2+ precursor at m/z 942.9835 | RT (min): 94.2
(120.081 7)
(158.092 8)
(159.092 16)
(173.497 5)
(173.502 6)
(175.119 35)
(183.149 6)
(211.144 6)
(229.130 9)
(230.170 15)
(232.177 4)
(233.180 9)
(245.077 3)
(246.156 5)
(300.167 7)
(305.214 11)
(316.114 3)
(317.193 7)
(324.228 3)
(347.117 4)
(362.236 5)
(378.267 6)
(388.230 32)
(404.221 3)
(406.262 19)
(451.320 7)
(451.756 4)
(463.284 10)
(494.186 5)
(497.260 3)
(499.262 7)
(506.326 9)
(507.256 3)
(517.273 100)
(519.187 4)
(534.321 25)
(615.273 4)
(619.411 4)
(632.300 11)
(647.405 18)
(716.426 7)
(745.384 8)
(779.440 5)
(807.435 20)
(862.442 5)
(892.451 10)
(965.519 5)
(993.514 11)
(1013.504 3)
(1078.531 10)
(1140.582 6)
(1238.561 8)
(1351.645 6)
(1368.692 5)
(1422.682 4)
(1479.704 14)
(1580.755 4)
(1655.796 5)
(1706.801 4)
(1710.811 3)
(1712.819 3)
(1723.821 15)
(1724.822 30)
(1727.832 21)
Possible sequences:
  [TMTpro]-TGALC[Carbamidomethyl]WFLDEAAAR [high]
Chemical formula: C78[13C]7H130N20[15N]2O24S | Monoisotopic mass: 1883.9525 Da | Intensity explained: 72% | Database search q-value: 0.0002 | Precursor neutral mass: 1883.952 Da
Fragment matches: 175.12 y1 | 246.16 y2 | 317.19 y3 | 388.23 y4 | 517.27 y5 | 632.30 y6 | 745.38 y7 | 892.45 y8 | 1078.53 y9 | 1238.56 y10 | 1351.65 y11 | 1422.68 y12 | 1479.70 y13 | 406.26 b1 | 463.28 b2 | 534.32 b3 | 647.41 b4 | 807.44 b5 | 993.51 b6 | 1140.58 b7 | 1368.69 b9 | 158.09 y1-NH3 | 229.13 y2-NH3 | 300.17 y3-NH3 | 499.26 y5-H2O | 615.27 y6-NH3 | 378.27 a1 | 506.33 a3 | 619.41 a4 | 779.44 a5 | 965.52 a6 | 245.08 internal-DE | 316.11 internal-DEA | 347.12 internal-C[Carbamidomethyl]W | 494.19 internal-C[Carbamidomethyl]WF | 120.08 imm(F) | 159.09 imm(W) | 305.21 intact tag

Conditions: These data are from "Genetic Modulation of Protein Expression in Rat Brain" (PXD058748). In terms of species, the sample is from Rattus norvegicus. Recorded for this sample: material: whole brain. Proteins were cut into peptides with trypsin. The instrument in this experiment was Orbitrap Fusion; ions were fragmented by HCD.